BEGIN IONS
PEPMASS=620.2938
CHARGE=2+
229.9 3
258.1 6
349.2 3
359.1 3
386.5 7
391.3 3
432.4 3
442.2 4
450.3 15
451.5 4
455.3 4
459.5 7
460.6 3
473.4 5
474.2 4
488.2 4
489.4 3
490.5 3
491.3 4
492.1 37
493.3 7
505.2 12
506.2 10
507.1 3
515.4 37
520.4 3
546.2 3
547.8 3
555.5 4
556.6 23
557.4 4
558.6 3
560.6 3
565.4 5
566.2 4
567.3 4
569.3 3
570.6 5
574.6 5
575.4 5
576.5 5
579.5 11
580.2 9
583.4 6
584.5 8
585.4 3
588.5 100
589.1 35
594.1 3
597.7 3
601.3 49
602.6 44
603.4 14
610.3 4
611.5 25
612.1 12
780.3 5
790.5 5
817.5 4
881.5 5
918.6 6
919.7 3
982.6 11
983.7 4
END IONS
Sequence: [+57.0215]-AETTSQDKM[+15.9949]R
ID confidence: 0.65
Runners-up: AE[+57.0215]TTSQDKM[+15.9949]R (0.05)
Localization is not certain.
Fragment annotation under the best match: 258.1 -> b(2) | 442.2 -> b(4)-H2O | 450.3 -> y(3) | 451.5 -> y(3) iso1 | 492.1 -> y(8)++ | 556.6 -> y(9)++ | 565.4 -> y(4) | 611.5 -> p-H2O++ | 612.1 -> p-NH3++ | 790.5 -> b(7) | 881.5 -> y(7) | 918.6 -> b(8) | 919.7 -> b(8) iso1 | 982.6 -> y(8) | 983.7 -> y(8) iso1

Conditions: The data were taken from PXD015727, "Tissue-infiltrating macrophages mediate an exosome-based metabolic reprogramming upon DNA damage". Sample origin: Mus musculus. Sample details: run type: fraction series; material: bone marrow-derived macrophage conditioned medium; medium: serum-free medium; time: 24 hours culture; extract: SDS-PAGE gel slices, in-gel trypsin digest. Peptides were produced with trypsin as the protease. The experiment used LTQ Orbitrap as its mass spectrometer. Fragments were measured at unit resolution, so match them within 0.5 m/z.